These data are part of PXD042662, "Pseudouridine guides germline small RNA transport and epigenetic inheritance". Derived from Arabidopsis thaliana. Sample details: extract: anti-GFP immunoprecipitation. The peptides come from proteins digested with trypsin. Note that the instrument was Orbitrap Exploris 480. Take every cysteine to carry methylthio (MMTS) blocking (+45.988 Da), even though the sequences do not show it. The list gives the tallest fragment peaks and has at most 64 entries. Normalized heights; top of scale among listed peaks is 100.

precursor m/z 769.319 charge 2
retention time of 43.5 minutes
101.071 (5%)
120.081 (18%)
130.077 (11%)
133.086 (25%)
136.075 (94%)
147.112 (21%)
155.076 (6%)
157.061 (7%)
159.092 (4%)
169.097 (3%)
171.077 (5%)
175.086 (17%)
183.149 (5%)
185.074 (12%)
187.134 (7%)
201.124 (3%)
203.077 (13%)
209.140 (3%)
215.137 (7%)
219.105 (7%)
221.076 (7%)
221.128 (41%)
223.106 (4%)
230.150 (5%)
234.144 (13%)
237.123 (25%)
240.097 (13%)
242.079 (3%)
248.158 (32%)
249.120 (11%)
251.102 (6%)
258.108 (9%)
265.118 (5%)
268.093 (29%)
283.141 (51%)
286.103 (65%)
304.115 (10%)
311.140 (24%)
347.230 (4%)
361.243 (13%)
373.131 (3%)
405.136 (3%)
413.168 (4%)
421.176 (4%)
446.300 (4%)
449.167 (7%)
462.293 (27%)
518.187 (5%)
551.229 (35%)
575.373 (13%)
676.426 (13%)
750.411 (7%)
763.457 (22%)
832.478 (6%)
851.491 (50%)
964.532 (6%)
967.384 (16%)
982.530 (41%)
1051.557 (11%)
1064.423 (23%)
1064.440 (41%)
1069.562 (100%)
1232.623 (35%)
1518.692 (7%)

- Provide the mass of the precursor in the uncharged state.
  1536.623 Da, found by subtracting 1.00728 from the m/z and multiplying the difference by 2.

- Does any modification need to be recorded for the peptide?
  No.

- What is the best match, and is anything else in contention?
  YFYPADETPGCTK 99%

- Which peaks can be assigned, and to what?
  120.081 [imm(F)]; 136.075 [imm(Y)]; 147.112 [y1]; 230.150 [y2-18]; 248.158 [y2]; 283.141 [a2]; 311.140 [b2]; 413.168 [int(PADE)]; 551.229 [y5]; 967.384 [y9]; 1064.440 [y10]

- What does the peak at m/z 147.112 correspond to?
  At m/z 147.112 the ion is y1, which denotes the last residue (K), charge 1+.

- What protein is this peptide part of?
  Peroxiredoxin Q, chloroplastic (PRXQ, Q9LU86), residues 101 to 113 (not unique: other genes encoding it, 2).

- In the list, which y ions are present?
  y1, y2, y5, y9 and y10.

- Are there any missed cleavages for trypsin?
  No missed sites.